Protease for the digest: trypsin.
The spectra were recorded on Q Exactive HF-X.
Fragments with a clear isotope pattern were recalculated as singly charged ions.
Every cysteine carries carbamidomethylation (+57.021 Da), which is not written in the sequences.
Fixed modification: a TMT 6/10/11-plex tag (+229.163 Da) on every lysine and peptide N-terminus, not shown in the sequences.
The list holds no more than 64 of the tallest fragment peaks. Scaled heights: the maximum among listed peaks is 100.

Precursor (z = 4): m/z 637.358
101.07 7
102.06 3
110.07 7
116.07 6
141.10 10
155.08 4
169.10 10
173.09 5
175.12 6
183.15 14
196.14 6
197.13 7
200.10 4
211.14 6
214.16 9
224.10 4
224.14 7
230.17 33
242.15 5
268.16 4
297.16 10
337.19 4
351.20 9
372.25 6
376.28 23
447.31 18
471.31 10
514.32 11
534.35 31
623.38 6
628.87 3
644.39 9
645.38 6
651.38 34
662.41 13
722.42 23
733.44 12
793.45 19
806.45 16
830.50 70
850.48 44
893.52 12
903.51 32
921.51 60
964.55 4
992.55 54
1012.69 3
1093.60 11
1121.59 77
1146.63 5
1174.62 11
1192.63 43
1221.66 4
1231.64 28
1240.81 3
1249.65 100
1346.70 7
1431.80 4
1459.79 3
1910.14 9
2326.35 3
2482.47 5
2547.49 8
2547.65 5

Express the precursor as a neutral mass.
2545.403 Da, found by subtracting 1.00728 from the m/z and multiplying the difference by 4.

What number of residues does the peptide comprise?
It contains 23 residues.

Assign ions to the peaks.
{"b12": 1249.65, "b10": 1121.59, "y6": 830.50, "b8": 921.51, "b9": 992.55, "b7": 850.48, "b11": 1192.63, "b4": 651.38, "intact tag": 230.17, "b8-H2O": 903.51, "y3": 534.35, "b12-H2O": 1231.64, "y1": 376.28, "b5": 722.42, "b6": 793.45, "y2": 447.31, "int(PL-CO)": 183.15, "y4": 662.41, "y5": 733.44, "a8": 893.52, "b11-H2O": 1174.62, "b3": 514.32, "a10": 1093.60, "int(PA-CO)": 141.10, "int(PAQ)": 297.16, "int(PA)": 169.10, "y4-H2O": 644.39, "int(VP)": 197.13, "imm. H": 110.07, "imm. Q": 101.07, "b13": 1346.70, "a4": 623.38, "int(PL)": 211.14, "y4-NH3": 645.38, "int(GP)": 155.08, "a14": 1431.80, "a12": 1221.66, "int(GPL)": 268.16, "a9": 964.55, "int(AQ)": 200.10, "b14": 1459.79, "imm. E": 102.06}

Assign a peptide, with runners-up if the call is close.
- QGVHAAGAAEAGPLASVPAQSAK, high

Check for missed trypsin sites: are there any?
None were missed.

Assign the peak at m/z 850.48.
m/z 850.48 is assigned as b7, that is, the first 7 residues (QGVHAAG), charge 1+.

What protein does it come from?
Zinc finger CCCH-type antiviral protein 1-like (ZC3HAV1L, Q96H79), residues 269 to 291.

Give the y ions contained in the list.
y1, y2, y3, y4, y5 and y6.